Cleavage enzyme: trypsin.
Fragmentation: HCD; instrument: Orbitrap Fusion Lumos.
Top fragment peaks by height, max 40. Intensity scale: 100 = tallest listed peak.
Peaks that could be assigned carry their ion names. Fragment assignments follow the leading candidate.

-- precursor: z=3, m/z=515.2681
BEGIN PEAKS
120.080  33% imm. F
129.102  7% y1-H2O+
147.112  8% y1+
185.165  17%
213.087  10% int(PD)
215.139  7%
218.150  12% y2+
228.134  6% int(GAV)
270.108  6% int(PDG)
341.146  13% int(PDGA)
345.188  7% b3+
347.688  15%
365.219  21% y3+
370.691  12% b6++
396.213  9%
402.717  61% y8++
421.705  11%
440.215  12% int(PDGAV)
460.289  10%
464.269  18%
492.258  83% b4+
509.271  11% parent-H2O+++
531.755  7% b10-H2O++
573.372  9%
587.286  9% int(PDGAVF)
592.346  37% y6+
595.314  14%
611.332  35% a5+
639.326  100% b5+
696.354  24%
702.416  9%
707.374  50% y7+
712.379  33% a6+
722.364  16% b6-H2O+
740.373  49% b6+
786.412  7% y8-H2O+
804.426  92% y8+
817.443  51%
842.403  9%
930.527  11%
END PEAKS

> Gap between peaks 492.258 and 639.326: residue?
Subtraction gives 147.068, which matches the residue mass of phenylalanine (F) (147.068).

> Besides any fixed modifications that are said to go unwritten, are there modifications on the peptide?
None.

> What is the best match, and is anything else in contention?
RTSFFTPDGAVFAK, high

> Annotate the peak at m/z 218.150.
m/z 218.150 corresponds to y2+, i.e. the last 2 residues (AK), charge 1+.